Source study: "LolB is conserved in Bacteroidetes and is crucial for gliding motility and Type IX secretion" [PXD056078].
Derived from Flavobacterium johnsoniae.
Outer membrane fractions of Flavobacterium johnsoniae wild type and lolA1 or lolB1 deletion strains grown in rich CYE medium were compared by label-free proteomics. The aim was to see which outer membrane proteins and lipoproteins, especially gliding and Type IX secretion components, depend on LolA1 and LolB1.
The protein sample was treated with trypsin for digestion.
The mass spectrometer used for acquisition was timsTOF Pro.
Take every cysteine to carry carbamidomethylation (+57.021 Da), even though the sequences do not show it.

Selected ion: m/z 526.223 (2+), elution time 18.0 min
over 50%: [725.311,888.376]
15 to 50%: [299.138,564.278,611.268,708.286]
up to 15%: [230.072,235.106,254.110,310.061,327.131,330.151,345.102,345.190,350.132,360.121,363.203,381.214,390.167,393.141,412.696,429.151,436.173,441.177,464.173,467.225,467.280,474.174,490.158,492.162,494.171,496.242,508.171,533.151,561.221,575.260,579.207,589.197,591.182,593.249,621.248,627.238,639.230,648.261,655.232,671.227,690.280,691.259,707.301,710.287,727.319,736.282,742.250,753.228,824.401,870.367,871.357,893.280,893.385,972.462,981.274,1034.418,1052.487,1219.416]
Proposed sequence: YYNDDFSK
Match confidence: confident, 99%
Chemical formula: C48H62N10O17 | Monoisotopic mass: 1050.4294 Da | Explained intensity: 61% | Bonds covered: 5 of 7 | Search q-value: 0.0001 | Neutral mass: 1050.431 Da
Peak annotations: int(FS) (235.106); a2+ (299.138); b2+ (327.131); int(NDD) (345.102); y3-H2O+ (363.203); y3+ (381.214); int(YND) (393.141); y7-NH3++ (436.173); b3+ (441.177); y4+ (496.242); int(YNDD) (508.171); y5+ (611.268); b5+ (671.227); y6-H2O+ (707.301); y6-NH3+ (708.286); y6+ (725.311); y7-H2O+ (870.367); y7+ (888.376)